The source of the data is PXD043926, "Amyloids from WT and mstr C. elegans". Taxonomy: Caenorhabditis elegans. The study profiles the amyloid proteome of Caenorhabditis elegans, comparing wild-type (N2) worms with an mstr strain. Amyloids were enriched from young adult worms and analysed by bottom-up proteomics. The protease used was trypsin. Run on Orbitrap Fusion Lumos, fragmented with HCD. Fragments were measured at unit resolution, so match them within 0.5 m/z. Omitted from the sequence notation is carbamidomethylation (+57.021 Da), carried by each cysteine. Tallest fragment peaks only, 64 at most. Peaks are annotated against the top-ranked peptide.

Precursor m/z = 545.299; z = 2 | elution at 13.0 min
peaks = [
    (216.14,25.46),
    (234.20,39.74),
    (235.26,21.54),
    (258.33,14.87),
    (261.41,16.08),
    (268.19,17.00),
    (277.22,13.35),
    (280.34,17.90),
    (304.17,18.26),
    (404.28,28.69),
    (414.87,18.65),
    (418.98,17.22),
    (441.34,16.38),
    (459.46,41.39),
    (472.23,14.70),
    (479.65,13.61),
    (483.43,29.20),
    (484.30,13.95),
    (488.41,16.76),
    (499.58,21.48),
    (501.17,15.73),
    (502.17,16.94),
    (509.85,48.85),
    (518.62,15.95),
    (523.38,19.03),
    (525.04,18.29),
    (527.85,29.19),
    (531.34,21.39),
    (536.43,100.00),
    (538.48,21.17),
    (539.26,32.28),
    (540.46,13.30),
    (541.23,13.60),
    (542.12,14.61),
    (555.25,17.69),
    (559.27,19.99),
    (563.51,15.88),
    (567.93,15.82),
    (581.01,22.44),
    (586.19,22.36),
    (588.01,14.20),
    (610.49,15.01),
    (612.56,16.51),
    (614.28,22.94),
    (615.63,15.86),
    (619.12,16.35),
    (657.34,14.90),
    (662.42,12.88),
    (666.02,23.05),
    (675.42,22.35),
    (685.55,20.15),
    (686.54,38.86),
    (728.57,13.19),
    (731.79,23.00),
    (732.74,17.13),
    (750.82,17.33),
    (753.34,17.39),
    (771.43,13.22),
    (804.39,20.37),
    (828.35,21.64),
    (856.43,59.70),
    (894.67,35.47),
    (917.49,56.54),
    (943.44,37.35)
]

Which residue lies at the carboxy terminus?
Lysine [K].

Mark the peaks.
234.20  y2+
404.28  y4+
675.42  y6+
804.39  y7+
917.49  y8+
459.46  y8++
509.85  y9++
856.43  b8+
943.44  b9+
216.14  y2-H2O+
657.34  y6-H2O+
268.19  b3-H2O+
536.43  precursor-H2O++

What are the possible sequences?
ATIERDGLSK (prob. 0.99)

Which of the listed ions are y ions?
y2, y4, y6, y7, y8 and y9.

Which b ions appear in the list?
b8 and b9.

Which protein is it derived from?
Probable aconitate hydratase, mitochondrial (aco-2, P34455), residues 422 to 431.

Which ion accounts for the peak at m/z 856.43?
Peak m/z 856.43 -> b8+: the first 8 residues (ATIERDGL), charge 1+.